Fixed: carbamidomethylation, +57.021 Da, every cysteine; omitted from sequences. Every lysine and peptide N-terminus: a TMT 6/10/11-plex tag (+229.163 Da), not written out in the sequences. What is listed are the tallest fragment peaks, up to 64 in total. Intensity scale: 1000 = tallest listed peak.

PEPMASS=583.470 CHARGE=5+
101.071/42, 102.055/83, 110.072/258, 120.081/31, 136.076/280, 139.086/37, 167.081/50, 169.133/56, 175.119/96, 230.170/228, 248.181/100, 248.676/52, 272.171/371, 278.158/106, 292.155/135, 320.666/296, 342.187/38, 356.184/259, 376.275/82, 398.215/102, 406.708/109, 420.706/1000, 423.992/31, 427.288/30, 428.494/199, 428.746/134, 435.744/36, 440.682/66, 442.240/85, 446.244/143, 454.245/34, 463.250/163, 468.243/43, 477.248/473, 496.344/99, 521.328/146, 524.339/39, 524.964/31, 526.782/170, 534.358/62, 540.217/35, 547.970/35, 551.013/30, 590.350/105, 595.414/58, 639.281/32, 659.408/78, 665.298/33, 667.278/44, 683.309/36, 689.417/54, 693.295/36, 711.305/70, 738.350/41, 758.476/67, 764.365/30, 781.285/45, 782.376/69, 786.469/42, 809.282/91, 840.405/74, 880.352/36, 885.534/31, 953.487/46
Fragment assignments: 420.706 (b(6)++), 477.248 (b(7)++), 272.171 (y(2)+), 320.666 (b(4)++), 136.076 (imm Y), 356.184 (b(5)++), 110.072 (imm H), 230.170 (cleaved tag), 526.782 (b(8)++), 521.328 (int. YK), 446.244 (b(2)+), 292.155 (b(3)++), 175.119 (y(1)+), 442.240 (y(4)-H3PO4+), 102.055 (imm E), 840.405 (b(6)+), 440.682 (y(8)-H3PO4++), 953.487 (b(7)+), 781.285 (y(7)-H3PO4+), 468.243 (b(7)-H2O++), 880.352 (y(8)-H3PO4+), 540.217 (y(4)+), 524.964 (b(10)+++)
Interpretation: TDHGAEIVYKS[Phospho]PVVS[Phospho]GDTS[Phospho]PR
Confidence: highly likely
Next best: TDHGAEIVY[Phospho]KSPVVS[Phospho]GDTS[Phospho]PR - less likely; TDHGAEIVYKS[Phospho]PVVS[Phospho]GDT[Phospho]SPR - less likely
Same sequence; the site is what is uncertain.
Chemical formula: C111[13C]8H194N29[15N]2O47P3
Monoisotopic mass: 2912.3165 Da
Cleavages seen: 11 of 20
Precursor neutral mass: 2912.314 Da
Stretches of unproven order: T1-D2, Y9-K10, S11-D17, T18-S19

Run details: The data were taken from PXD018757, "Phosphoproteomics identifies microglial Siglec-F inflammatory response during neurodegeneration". The sample material stems from Mus musculus. Conditions of this sample: method: TMT labelled, phosphopeptide enrichment, LC-MS/MS. Proteins were digested with trypsin. Fragmentation by HCD.